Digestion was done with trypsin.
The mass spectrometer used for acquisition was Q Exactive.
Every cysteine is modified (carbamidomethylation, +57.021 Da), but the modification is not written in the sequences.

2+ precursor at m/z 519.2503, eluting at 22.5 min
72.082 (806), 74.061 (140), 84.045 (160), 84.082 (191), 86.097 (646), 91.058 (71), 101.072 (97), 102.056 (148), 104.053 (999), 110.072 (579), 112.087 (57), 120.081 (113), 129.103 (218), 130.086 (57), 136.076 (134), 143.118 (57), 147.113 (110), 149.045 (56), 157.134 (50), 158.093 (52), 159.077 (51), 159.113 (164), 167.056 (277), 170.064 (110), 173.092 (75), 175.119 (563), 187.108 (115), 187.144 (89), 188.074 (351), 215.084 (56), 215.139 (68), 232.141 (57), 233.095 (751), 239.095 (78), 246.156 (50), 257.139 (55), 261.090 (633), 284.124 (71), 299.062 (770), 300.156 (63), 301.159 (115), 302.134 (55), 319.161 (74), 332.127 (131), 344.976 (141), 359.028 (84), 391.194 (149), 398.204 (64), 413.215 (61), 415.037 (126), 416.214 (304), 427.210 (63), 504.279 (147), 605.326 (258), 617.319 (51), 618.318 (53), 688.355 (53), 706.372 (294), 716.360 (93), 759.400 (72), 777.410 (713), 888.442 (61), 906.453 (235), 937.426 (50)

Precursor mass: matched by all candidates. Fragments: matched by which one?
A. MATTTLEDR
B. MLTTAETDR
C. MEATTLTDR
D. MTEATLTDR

Select C (MEATTLTDR). Count the b and y ions that match: 2 for A, 3 for B, 9 for C and 6 for D.

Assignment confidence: almost certain
Fragment annotation: immonium M (104.053) | a2 (233.095) | y7 (777.410) | immonium L/I (86.097) | b2 (261.090) | y1 (175.119) | y6 (706.372) | y5 (605.326) | y8 (906.453) | immonium E-H2O (84.045) | y3 (391.194) | immonium E (102.056) | y4 (504.279) | immonium T (74.061) | b3 (332.127) | internal-TL-CO (187.144) | internal-AT (173.092) | y7-H2O (759.400) | internal-TL (215.139) | y8-H2O (888.442) | immonium R-NH3 (112.087) | y1-NH3 (158.093)
Likely interfering peptide: VSDAFTPDGK (2+, m/z 518.75): y1 (147.113) | b2 (187.108) | b3 (302.134) | y3 (319.161) | y4 (416.214) | y9 (937.426)